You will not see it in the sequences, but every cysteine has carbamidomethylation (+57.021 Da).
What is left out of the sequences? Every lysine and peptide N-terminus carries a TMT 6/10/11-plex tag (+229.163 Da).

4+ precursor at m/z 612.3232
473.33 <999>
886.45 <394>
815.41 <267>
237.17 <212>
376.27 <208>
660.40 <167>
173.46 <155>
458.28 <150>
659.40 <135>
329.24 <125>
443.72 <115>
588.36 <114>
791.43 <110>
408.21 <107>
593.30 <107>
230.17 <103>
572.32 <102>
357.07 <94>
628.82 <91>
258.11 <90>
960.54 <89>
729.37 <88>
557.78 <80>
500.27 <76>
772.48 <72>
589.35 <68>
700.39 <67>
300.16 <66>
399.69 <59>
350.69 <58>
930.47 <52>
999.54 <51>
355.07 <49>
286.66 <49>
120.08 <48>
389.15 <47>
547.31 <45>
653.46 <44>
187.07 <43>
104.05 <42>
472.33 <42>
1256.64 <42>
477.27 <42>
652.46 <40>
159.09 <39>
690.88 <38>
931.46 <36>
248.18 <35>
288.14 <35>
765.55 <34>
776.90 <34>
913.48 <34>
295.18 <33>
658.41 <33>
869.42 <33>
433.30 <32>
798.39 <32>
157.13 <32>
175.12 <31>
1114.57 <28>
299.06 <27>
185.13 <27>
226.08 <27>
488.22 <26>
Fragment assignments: 376.27: y1 +K, 473.33: y2 +P, 237.17: y2 2+, 588.36: y3 +D, 659.40: y4 +A, 772.48: y5 +L, 960.54: y7 +GM, 329.24: b1 +V, 458.28: b2 +E, 572.32: b3 +N, 700.39: b4 +Q, 815.41: b5 +D, 886.45: b6 +A, 999.54: b7 +I, 1114.57: b8 +D, 1256.64: b10 +AA, 798.39: b5-NH3, 869.42: b6-NH3, 157.13: internal AI-CO, 185.13: internal AI, 187.07: internal DA, 258.11: internal DAA, 288.14: internal MVG, 300.16: internal DAI, 389.15: internal DAAM, 104.05: imm M, 230.17: cleaved tag
Putative peptide: VENQDAIDAAMVGMLADPK (near certain)
Elemental formula: C99[13C]8H178N24[15N]2O34S2
Share of listed intensity explained: 62%
Bond coverage: 15 of 18
Precursor neutral mass: 2445.264 Da
Order not shown by the fragments: M11-V12, G13-M14

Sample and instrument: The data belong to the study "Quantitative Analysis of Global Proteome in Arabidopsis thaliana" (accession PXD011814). The sample material stems from Arabidopsis thaliana. Conditions of this sample: material: seedling. Proteolysis: trypsin. Note that the data were acquired on Q Exactive with HCD fragmentation.